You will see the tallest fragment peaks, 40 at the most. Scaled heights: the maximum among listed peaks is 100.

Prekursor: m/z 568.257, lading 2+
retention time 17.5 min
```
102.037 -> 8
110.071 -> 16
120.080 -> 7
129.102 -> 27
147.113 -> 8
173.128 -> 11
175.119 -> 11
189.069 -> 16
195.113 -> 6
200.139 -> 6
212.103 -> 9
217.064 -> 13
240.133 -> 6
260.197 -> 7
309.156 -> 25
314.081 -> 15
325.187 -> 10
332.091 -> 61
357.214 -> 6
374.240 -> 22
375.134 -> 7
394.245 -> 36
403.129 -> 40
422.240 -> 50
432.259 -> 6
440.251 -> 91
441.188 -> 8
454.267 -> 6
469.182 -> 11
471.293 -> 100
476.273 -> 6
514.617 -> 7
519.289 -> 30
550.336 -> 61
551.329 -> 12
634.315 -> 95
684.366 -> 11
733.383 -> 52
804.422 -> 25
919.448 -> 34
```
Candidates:
1. [+26.0157]-CSDAVDSAVSR (probable)
Modifications: an acetaldehyde adduct on the N-terminus; Calculated monoisotopic mass: 1134.4975 Da; Explained intensity: 42%; Bonds covered: 7 of 10; Source protein: Serine/threonine protein kinase (Amuc_0196, B2UM91); Taxon: Akkermansia muciniphila; Order taken from the database: C1-S2, A8-S10
Peak labels: 102.04 is a1; 175.12 is y1; 189.07 is a2; 217.06 is b2; 314.08 is b3-H2O; 332.09 is b3; 375.13 is a4; 403.13 is b4; 432.26 is y4; 519.29 is y5; 634.32 is y6; 733.38 is y7; 804.42 is y8; 919.45 is y9

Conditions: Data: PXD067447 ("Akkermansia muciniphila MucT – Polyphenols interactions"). The sample originates from Akkermansia muciniphila ATCC BAA-835. Experimental condition: strain: MucT (ATCC BAA-835); material: cells; medium: basal medium; treatment: vehicle control; time: 12 h. Digest: trypsin. Fragmentation was carried out by HCD, with Orbitrap Exploris 480 as the instrument.